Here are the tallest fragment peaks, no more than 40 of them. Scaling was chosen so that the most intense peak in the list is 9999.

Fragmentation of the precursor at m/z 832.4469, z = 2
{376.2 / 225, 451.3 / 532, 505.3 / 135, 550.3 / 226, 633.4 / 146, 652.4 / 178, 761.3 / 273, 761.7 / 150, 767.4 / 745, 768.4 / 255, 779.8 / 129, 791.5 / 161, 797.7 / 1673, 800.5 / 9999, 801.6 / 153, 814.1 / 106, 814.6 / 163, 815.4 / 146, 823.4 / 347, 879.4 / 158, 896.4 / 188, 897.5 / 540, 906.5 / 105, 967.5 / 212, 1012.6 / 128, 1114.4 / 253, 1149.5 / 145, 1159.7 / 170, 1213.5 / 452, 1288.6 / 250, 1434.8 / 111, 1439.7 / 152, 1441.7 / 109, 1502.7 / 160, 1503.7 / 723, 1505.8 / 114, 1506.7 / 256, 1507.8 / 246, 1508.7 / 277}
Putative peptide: (+304.21)-AEFDEAM(+15.99)VK(+304.21) - almost certain
Cleavages seen: 7 of 8
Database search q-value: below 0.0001
Taxon: Streptomyces formicae
Residues whose order the peaks leave open: E5-A6
Identified fragments:
{376.2 / 225 = b1+, 451.3 / 532 = y1+, 505.3 / 135 = b2+, 550.3 / 226 = y2+, 633.4 / 146 = ?, 652.4 / 178 = b3+, 761.3 / 273 = ?, 761.7 / 150 = ?, 767.4 / 745 = b4+, 768.4 / 255 = ?, 779.8 / 129 = ?, 791.5 / 161 = ?, 797.7 / 1673 = ?, 800.5 / 9999 = ?, 801.6 / 153 = ?, 814.1 / 106 = ?, 814.6 / 163 = ?, 815.4 / 146 = ?, 823.4 / 347 = p-H2O++, 879.4 / 158 = ?, 896.4 / 188 = ?, 897.5 / 540 = y5+, 906.5 / 105 = ?, 967.5 / 212 = b6+, 1012.6 / 128 = ?, 1114.4 / 253 = b7+, 1149.5 / 145 = ?, 1159.7 / 170 = ?, 1213.5 / 452 = b8+, 1288.6 / 250 = y8+, 1434.8 / 111 = ?, 1439.7 / 152 = ?, 1441.7 / 109 = ?, 1502.7 / 160 = ?, 1503.7 / 723 = ?, 1505.8 / 114 = ?, 1506.7 / 256 = ?, 1507.8 / 246 = ?, 1508.7 / 277 = ?}

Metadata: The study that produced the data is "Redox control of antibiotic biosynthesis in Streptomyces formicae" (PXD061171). The sample is from Streptomyces formicae. The sample: material: whole-cell biomass; medium: SFM agar; time: 5 days growth. The protease here was trypsin. Instrument: Orbitrap Eclipse; fragmentation: CID. Low-resolution MS/MS; allow 0.5 m/z on fragment masses.